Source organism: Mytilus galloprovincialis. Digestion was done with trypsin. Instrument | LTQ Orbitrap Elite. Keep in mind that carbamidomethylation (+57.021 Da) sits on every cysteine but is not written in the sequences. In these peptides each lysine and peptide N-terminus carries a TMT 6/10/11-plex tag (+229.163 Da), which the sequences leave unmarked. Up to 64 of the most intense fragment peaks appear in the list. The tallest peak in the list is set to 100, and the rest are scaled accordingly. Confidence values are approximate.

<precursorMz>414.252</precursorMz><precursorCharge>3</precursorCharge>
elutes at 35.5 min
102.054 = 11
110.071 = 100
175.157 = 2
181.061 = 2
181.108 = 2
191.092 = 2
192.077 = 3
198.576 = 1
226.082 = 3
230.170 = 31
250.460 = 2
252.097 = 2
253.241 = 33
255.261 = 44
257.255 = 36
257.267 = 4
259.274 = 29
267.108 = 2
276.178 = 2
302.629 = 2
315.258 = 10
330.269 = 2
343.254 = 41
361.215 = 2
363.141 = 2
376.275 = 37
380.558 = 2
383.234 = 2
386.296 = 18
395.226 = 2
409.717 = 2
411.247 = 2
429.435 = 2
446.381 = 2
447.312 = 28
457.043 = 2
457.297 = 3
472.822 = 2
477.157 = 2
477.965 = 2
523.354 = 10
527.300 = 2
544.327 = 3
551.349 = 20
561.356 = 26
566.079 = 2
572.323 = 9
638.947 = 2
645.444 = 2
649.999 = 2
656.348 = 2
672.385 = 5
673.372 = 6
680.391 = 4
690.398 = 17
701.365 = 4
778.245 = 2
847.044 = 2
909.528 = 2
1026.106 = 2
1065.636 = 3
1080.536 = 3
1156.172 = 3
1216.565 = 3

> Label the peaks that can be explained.
102.054 imm E; 110.071 imm H; 230.170 tag ion; 267.108 int HE; 276.178 b3++; 315.258 a1; 343.254 b1; 376.275 y1; 386.296 a2; 447.312 y2; 523.354 a3; 544.327 y3-NH3; 551.349 b3; 561.356 y3; 672.385 y4-H2O; 673.372 y4-NH3; 680.391 b4; 690.398 y4

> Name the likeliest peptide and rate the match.
LAHENAK
Confidence: high